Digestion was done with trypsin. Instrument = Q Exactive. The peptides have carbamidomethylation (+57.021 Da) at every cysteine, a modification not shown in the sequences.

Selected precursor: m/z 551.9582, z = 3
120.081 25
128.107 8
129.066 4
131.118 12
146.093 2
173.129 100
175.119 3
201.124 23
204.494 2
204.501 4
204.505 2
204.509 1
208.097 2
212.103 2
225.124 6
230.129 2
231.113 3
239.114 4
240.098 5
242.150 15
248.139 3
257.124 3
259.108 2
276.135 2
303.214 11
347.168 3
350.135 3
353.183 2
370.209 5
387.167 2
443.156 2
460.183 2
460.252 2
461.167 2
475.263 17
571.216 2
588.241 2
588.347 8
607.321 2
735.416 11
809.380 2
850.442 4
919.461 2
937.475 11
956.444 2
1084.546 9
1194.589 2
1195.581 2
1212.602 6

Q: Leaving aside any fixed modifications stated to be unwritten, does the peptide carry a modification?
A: No, none to report.

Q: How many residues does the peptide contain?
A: 14 residues in total.

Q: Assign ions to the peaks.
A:
mz,ion
303.214,y2
475.263,y4
588.347,y5
735.416,y6
850.442,y7
937.475,y8
1084.546,y9
1212.602,y10
201.124,b2
919.461,b8
1194.589,y10-H2O
1195.581,y10-NH3
173.129,a2
242.150,int. LQ
248.139,int. QF-CO
257.124,int. QQ
276.135,int. QF
350.135,int. FSD
370.209,int. LQQ
120.081,immonium F

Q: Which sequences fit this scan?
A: SILQQFSDFLGDRK (99%)